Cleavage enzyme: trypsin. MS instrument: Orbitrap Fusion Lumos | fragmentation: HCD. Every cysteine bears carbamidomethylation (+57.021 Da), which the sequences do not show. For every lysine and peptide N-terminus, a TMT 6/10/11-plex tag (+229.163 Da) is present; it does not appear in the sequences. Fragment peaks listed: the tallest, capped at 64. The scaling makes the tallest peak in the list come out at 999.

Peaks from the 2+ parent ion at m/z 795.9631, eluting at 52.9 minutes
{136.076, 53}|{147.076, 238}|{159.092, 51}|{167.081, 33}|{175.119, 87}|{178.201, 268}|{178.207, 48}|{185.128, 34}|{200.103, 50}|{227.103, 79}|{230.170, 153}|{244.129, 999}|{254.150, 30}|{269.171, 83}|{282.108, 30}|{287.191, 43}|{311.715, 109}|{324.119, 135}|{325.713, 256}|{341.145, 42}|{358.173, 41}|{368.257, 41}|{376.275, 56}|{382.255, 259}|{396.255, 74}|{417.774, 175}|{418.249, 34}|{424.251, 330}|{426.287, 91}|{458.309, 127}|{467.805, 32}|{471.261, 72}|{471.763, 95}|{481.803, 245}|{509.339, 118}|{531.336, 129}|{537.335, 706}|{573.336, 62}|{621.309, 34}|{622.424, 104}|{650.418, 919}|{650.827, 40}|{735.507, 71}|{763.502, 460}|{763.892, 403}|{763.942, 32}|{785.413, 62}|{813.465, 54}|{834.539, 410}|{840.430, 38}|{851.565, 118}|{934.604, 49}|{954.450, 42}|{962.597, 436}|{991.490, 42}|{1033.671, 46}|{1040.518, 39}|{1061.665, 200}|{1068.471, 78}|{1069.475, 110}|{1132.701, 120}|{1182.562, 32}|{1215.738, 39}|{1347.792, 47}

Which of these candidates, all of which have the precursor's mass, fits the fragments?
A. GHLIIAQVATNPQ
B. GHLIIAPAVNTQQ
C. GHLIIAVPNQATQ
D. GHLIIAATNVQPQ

A = GHLIIAQVATNPQ.

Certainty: high, 99%
Fragment matches: 244.129 -> y2, 650.418 -> b4, 537.335 -> b3, 763.502 -> b5, 962.597 -> b7, 834.539 -> b6, 424.251 -> b2, 481.803 -> b7++, 147.076 -> y1, 1061.665 -> b8, 417.774 -> b6++, 230.170 -> intact tag, 531.336 -> b8++, 1132.701 -> b9, 509.339 -> a3, 622.424 -> a4, 227.103 -> y2-NH3, 396.255 -> a2, 735.507 -> a5, 200.103 -> internal AQ, 934.604 -> a7, 1347.792 -> b11, 1033.671 -> a8, 287.191 -> b1, 341.145 -> y3-NH3, 358.173 -> y3, 1215.738 -> b10-H2O, 185.128 -> internal IA